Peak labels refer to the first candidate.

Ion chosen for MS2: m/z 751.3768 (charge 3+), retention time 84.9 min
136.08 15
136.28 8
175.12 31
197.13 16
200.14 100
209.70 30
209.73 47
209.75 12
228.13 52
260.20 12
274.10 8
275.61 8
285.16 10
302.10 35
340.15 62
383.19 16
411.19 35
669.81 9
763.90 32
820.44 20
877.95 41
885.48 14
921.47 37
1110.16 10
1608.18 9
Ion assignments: y1 +R = 175.12, y14(2+) = 763.90, y15(2+) +L = 820.44, y16(2+) +D = 877.95, y17(2+) +S = 921.47, b3 +[Gln->pyro-Glu]-QID = 340.15, b4 +A = 411.19, a2 = 197.13, a4 = 383.19, int. AK = 200.14, int. DAS = 274.10
Best hit: [Gln->pyro-Glu]-QIDASDLDEAEDRVIAGPAKR (uncertain, 45%); alternatively [Gln->pyro-Glu]-QIDASDIDEAEDRVIAGPAKR (uncertain, 45%)
Leucine and isoleucine cannot be told apart here.
Measured neutral mass: 2251.109 Da

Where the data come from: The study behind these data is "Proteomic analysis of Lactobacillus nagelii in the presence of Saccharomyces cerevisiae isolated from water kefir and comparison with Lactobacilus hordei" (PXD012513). The sample: organism: Liquorilactobacillus hordei; strain: TMW 1.1822; material: whole culture cells; treatment: none (single culture); time: 10 hour; medium: water kefir medium. The proteins underwent trypsin digestion. How were the spectra acquired? On Q Exactive HF, using HCD.